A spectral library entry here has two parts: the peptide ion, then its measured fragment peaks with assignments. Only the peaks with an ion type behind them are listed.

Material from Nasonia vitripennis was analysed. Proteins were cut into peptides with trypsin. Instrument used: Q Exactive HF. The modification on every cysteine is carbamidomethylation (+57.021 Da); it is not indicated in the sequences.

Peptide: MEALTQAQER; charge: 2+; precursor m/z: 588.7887
> 916.483 538 = y8
> 845.446 256 = y7
> 732.361 659 = y6
> 631.316 197 = y5
> 503.253 213 = y4
> 332.127 510 = b3
> 261.090 557 = b2
> 233.096 401 = a2
> 175.119 726 = y1
> 158.092 53 = y1-NH3
> 112.087 55 = immonium R-NH3
> 104.053 315 = immonium M
> 102.055 209 = immonium E
> 101.071 247 = immonium Q
> 86.097 1000 = immonium L/I
> 84.045 181 = immonium E-H2O
Confidence: very strong

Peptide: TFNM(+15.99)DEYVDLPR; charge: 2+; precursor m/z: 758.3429
> 1267.565 324 = y10
> 1203.568 254 = y10-CH4SO
> 1153.524 273 = y9
> 1089.520 151 = y9-CH4SO
> 1006.483 697 = y8
> 891.456 406 = y7
> 873.447 54 = y7-H2O
> 762.415 627 = y6
> 736.257 35 = b6-H2O
> 634.288 122 = y10^2
> 608.206 32 = b5-NH3
> 602.284 33 = y10-CH4SO^2
> 599.351 455 = y5
> 506.156 53 = internal-NM(+15.99)DE
> 500.282 552 = y4
> 385.255 664 = y3
> 377.111 101 = internal-NM(+15.99)D
> 363.164 156 = b3
> 345.154 36 = b3-H2O
> 272.171 683 = y2
> 262.087 235 = internal-NM(+15.99)
> 255.146 103 = y2-NH3
> 249.123 314 = b2
> 221.128 1000 = a2
> 175.119 251 = y1
> 136.075 261 = immonium Y
> 120.081 376 = immonium F
Confidence: very strong

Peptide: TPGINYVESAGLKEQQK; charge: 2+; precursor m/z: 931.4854
> 1663.854 188 = y15
> 1493.753 897 = y13
> 1379.707 508 = y12
> 1216.653 699 = y11
> 1117.586 1000 = y10
> 1100.561 211 = y10-NH3
> 1099.570 163 = y10-H2O
> 1032.516 186 = b10
> 988.542 782 = y9
> 922.972 986 = parent-NH3^2
> 922.473 787 = parent-H2O^2
> 901.508 295 = y8
> 880.959 703 = y16^2
> 874.430 215 = b8
> 872.441 134 = y16-NH3^2
> 832.441 454 = y15^2
> 830.475 529 = y7
> 785.408 145 = b15-H2O^2
> 747.382 277 = y13^2
> 745.380 216 = b7
> 660.367 343 = y5
> 646.323 242 = b6
> 644.336 198 = internal-PGINYV
> 629.293 160 = b6-NH3
> 628.308 204 = b6-H2O
> 545.273 147 = internal-PGINY
> 532.269 371 = y4
> 483.251 167 = b5
> 466.230 164 = b5-NH3
> 465.242 139 = b5-H2O
> 448.217 150 = internal-GINY
> 403.227 147 = y3
> 386.203 153 = y3-NH3
> 382.205 150 = internal-PGIN
> 369.215 313 = b4
> 351.201 133 = b4-H2O
> 341.218 524 = a4
> 275.170 170 = y2
> 268.165 137 = internal-PGI
> 258.143 136 = y2-NH3
> 256.128 546 = b3
> 199.107 184 = b2
> 171.112 267 = a2
> 147.112 284 = y1
> 130.086 145 = y1-NH3
> 129.102 434 = y1-H2O
Confidence: very strong

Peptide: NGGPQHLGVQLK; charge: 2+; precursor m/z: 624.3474
> 1101.578 120 = b11
> 1084.551 57 = b11-NH3
> 1019.602 129 = y9
> 988.494 249 = b10
> 971.465 93 = b10-NH3
> 860.437 203 = b9
> 794.490 343 = y7
> 761.374 123 = b8
> 704.348 133 = b7
> 687.318 73 = b7-NH3
> 657.430 256 = y6
> 615.832 728 = parent-NH3^2
> 615.344 72 = parent-H2O^2
> 591.259 151 = b6
> 574.239 67 = b6-NH3
> 567.325 308 = y11^2
> 563.272 57 = a6
> 544.345 417 = y5
> 538.814 343 = y10^2
> 510.303 330 = y9^2
> 494.749 117 = b10^2
> 388.255 141 = y3
> 371.229 107 = y3-NH3
> 370.245 66 = y3-H2O
> 285.157 68 = internal-GVQ
> 260.197 323 = y2
> 242.186 59 = y2-H2O
> 229.094 138 = b3
> 226.118 101 = internal-PQ
> 212.067 66 = b3-NH3
> 172.072 227 = b2
> 147.113 1000 = y1
> 130.086 439 = y1-NH3
> 129.102 994 = y1-H2O
> 110.072 321 = immonium H
> 101.071 141 = immonium Q
Confidence: very strong

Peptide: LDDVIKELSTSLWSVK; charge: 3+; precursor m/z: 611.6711
> 1277.718 321 = y11
> 1149.616 731 = y10
> 1131.597 124 = y10-H2O
> 1020.567 453 = y9
> 926.507 127 = b8
> 907.485 739 = y8
> 889.469 54 = y8-H2O
> 860.462 508 = y15^2
> 820.456 408 = y7
> 813.431 353 = b7
> 803.430 335 = y7-NH3
> 802.945 406 = y14^2
> 795.419 149 = b7-H2O
> 793.936 56 = y14-H2O^2
> 719.406 642 = y6
> 695.894 155 = y12^2
> 639.358 411 = y11^2
> 632.377 264 = y5
> 519.290 621 = y4
> 458.258 64 = internal-KELS
> 443.212 346 = b4
> 415.218 260 = a4
> 371.228 164 = internal-IKE
> 344.145 616 = b3
> 333.212 464 = y3
> 330.129 461 = internal-DDV
> 328.185 58 = internal-DVI
> 246.180 210 = y2
> 242.185 186 = internal-IK
> 229.118 625 = b2
> 215.102 213 = internal-DV
> 213.158 52 = internal-VI
> 201.123 856 = a2
> 187.107 255 = internal-SV
> 159.091 254 = immonium W
> 147.112 380 = y1
> 130.086 228 = y1-NH3
> 129.102 1000 = y1-H2O
Confidence: very strong

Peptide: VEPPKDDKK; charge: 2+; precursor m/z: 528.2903
> 827.463 418 = y7
> 809.452 47 = y7-H2O
> 781.370 31 = b7
> 730.410 135 = y6
> 712.395 12 = y6-H2O
> 681.356 112 = internal-PPKDDK
> 633.354 11 = y5
> 553.263 230 = internal-PPKDD
> 478.757 14 = y8^2
> 469.751 59 = y8-H2O^2
> 456.208 10 = internal-PKDD
> 438.238 51 = internal-PPKD
> 414.235 1000 = y7^2
> 405.230 182 = y7-H2O^2
> 390.235 32 = y3
> 365.710 48 = y6^2
> 341.182 12 = internal-PKD
> 275.208 228 = y2
> 257.196 27 = y2-H2O
> 229.119 320 = b2
> 226.155 12 = internal-PK
> 201.124 396 = a2
> 147.113 155 = y1
> 130.087 57 = y1-NH3
> 129.103 270 = y1-H2O
> 102.056 15 = immonium E
> 84.081 86 = immonium K-NH3
Confidence: very strong